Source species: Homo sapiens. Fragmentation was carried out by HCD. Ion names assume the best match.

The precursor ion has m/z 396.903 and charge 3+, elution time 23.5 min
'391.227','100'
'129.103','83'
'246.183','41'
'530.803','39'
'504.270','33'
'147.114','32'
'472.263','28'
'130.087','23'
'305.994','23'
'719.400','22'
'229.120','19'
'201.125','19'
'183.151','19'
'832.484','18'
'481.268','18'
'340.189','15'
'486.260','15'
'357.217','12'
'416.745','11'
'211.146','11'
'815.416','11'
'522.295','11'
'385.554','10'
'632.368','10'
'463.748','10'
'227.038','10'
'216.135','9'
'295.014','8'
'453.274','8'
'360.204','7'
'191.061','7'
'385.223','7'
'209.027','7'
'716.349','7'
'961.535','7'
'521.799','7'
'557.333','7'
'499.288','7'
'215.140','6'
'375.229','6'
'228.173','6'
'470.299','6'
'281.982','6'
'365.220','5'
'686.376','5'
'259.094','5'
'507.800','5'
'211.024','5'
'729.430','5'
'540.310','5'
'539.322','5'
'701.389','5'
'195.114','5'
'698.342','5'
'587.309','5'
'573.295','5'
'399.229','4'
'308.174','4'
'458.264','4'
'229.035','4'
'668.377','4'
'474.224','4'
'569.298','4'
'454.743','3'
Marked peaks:
  147.114 y1
  246.183 y2
  375.229 y3
  504.270 y4
  632.368 y5
  719.400 y6
  360.204 y6++
  832.484 y7
  416.745 y7++
  961.535 y8
  481.268 y8++
  530.803 y9++
  228.173 b2
  357.217 b3
  470.299 b4
  557.333 b5
  472.263 b8++
  521.799 b9++
  129.103 y1-H2O
  130.087 y1-NH3
  486.260 y4-H2O
  308.174 y5-NH3++
  701.389 y6-H2O
  522.295 y9-NH3++
  211.146 b2-NH3
  340.189 b3-NH3
  453.274 b4-NH3
  539.322 b5-H2O
  540.310 b5-NH3
  399.229 b7-NH3++
  463.748 b8-NH3++
  391.227 parent-NH3+++
  201.125 LS internal
  216.135 SK internal
  229.120 VE internal
  259.094 EE internal
  458.264 ELSK internal
  474.224 SKEE internal
Candidate: KVELSKEEVK (near certain)
Mods: none
Molecular formula: C52H93N13O18
Calculated mass: 1187.6762 Da
Bond coverage: 9 of 9
Species: Homo sapiens
Measured neutral mass: 1187.687 Da
Order not shown by the fragments: none